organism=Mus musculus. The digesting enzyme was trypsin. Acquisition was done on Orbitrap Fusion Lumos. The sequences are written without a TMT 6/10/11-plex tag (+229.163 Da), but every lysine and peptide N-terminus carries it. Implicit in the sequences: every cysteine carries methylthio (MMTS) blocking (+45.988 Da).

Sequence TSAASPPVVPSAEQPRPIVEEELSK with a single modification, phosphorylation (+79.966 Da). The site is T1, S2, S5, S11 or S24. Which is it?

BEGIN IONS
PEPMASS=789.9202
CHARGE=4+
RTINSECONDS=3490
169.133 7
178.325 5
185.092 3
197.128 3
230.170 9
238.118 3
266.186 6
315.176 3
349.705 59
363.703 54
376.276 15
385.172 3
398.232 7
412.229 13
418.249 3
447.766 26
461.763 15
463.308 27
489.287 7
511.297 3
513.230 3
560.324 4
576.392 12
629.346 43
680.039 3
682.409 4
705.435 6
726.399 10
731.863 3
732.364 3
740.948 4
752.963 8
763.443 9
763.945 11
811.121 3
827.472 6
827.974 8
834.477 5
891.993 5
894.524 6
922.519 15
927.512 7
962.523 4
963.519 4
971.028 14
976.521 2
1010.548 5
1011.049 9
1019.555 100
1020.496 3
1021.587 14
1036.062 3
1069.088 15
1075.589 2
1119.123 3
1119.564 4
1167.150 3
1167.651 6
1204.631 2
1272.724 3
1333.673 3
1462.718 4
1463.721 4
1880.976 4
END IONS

S5 bears the modification, and the peptide is TSAAS[Phospho]PPVVPSAEQPRPIVEEELSK. The modification must be on S5, not on S2, to fit b2 at 418.249, b3 at 489.287 and b4 at 560.324. What is seen for b2 at 418.249, b3 at 489.287 and b4 at 560.324 fits S5 and does not fit T1. Compatible with y15 2+ at 971.028, y16 2+ at 1019.555 and y17 2+ at 1069.088: S5. Not compatible: S11.

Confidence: confident, 99%
Annotated peaks:
| m/z | ion |
|---|---|
| 169.133 | internal PV-CO |
| 185.092 | internal PS |
| 197.128 | internal PV |
| 230.170 | whole tag |
| 376.276 | y1 |
| 385.172 | internal PSAE |
| 418.249 | b2 |
| 463.308 | y2 |
| 489.287 | b3 |
| 513.230 | internal PSAEQ |
| 560.324 | b4 |
| 576.392 | y3 |
| 629.346 | b5-H3PO4 |
| 680.039 | y16 3+ |
| 705.435 | y4 |
| 726.399 | b6-H3PO4 |
| 763.443 | y11 2+ |
| 763.945 | y11 2+ M+1 |
| 827.472 | y12 2+ |
| 827.974 | y12 2+ M+1 |
| 834.477 | y5 |
| 891.993 | y13 2+ |
| 922.519 | b8-H3PO4 |
| 927.512 | y14 2+ |
| 962.523 | y15-NH3 2+ |
| 963.519 | y6 |
| 971.028 | y15 2+ |
| 1010.548 | y16-H2O 2+ |
| 1011.049 | y16-NH3 2+ |
| 1019.555 | y16 2+ |
| 1020.496 | b8 |
| 1021.587 | b9-H3PO4 |
| 1069.088 | y17 2+ |
| 1119.564 | b9 |
| 1167.150 | y19 2+ |
| 1167.651 | y19 2+ M+1 |
| 1272.724 | y9 |